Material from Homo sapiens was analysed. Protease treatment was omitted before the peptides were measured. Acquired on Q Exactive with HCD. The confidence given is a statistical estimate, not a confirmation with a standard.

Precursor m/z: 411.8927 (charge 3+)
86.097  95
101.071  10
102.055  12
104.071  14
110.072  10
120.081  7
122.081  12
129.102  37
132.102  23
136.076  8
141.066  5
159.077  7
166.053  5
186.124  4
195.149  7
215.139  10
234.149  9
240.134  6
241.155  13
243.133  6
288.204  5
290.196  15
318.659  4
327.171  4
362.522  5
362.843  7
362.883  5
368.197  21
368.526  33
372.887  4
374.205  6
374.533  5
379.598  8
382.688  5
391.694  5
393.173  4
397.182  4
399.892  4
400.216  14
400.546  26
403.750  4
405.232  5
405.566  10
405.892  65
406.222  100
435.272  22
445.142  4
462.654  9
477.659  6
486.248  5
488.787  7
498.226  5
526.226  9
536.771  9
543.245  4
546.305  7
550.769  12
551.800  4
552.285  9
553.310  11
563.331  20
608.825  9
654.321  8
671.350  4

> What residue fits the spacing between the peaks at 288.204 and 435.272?
Observed difference: 147.068. Matching residue: phenylalanine (F). Residue mass: 147.068.

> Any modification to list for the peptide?
No, there is none to report.

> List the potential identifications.
QEREKQFRL
Confidence in the match: highly likely

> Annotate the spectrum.
86.097 -> imm(L/I) | 101.071 -> a1 | 102.055 -> imm(E) | 120.081 -> imm(F) | 132.102 -> y1 | 288.204 -> y2 | 327.171 -> b5-H2O++ | 391.694 -> b6-NH3++ | 397.182 -> b3-NH3 | 405.892 -> precursor-H2O+++ | 406.222 -> precursor-NH3+++ | 435.272 -> y3 | 488.787 -> y7++ | 526.226 -> b4-NH3 | 546.305 -> y4-NH3 | 553.310 -> y8++ | 563.331 -> y4 | 654.321 -> b5-NH3 | 671.350 -> b5

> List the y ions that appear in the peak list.
y1, y2, y3, y4, y7 and y8.